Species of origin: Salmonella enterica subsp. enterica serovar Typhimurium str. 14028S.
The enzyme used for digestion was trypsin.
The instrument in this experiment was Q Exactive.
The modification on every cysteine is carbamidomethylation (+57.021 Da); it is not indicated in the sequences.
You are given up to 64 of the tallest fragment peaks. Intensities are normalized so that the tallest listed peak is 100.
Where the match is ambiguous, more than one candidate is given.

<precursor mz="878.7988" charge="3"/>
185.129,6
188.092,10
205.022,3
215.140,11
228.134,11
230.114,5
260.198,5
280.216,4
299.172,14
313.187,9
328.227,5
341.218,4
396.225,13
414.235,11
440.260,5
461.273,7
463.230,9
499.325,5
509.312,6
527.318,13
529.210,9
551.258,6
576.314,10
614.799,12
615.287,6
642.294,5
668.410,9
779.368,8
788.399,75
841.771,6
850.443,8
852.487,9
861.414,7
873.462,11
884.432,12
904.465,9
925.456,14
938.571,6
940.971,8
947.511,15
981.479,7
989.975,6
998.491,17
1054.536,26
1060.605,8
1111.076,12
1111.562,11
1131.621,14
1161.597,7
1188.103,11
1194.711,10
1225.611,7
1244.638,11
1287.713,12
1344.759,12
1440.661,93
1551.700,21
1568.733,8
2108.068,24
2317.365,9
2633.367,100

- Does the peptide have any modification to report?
  Nope.

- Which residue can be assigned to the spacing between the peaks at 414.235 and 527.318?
  Measured gap 113.083 versus residue mass 113.084: a match to leucine or isoleucine (L/I).

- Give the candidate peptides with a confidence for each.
  IAQTLLNLAKQPDAMTHPDGMQIK
Posterior probability: 0.99

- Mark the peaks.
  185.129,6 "b2"
188.092,10 "?"
205.022,3 "?"
215.140,11 "int TL"
228.134,11 "int LN"
230.114,5 "int QT"
260.198,5 "y2"
280.216,4 "?"
299.172,14 "int NLA"
313.187,9 "b3"
328.227,5 "?"
341.218,4 "int LLN"
396.225,13 "b4-H2O"
414.235,11 "b4"
440.260,5 "?"
461.273,7 "?"
463.230,9 "y8++"
499.325,5 "a5"
509.312,6 "b5-H2O"
527.318,13 "b5"
529.210,9 "int PDGMQ"
551.258,6 "?"
576.314,10 "y5"
614.799,12 "y11++"
615.287,6 "?"
642.294,5 "int PDGMQI"
668.410,9 "?"
779.368,8 "?"
788.399,75 "y7"
841.771,6 "?"
850.443,8 "?"
852.487,9 "?"
861.414,7 "?"
873.462,11 "?"
884.432,12 "y16++"
904.465,9 "?"
925.456,14 "y8"
938.571,6 "b9"
940.971,8 "y17++"
947.511,15 "?"
981.479,7 "?"
989.975,6 "?"
998.491,17 "?"
1054.536,26 "y19++"
1060.605,8 "?"
1111.076,12 "y20++"
1111.562,11 "?"
1131.621,14 "?"
1161.597,7 "y21++"
1188.103,11 "b22++"
1194.711,10 "b11"
1225.611,7 "?"
1244.638,11 "b23++"
1287.713,12 "?"
1344.759,12 "?"
1440.661,93 "y13"
1551.700,21 "y14-NH3"
1568.733,8 "y14"
2108.068,24 "y19"
2317.365,9 "?"
2633.367,100 "?"

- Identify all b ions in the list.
  b2, b3, b4, b5, b9, b11, b22 and b23.

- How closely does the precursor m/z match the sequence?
  Computed m/z 878.7963, giving +2.9 ppm error.

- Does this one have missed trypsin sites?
  Yes, 1: after K10.

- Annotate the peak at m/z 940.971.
  Ion y17++ is the peak at m/z 940.971: the last 17 residues (LAKQPDAMTHPDGMQIK), charge 2+.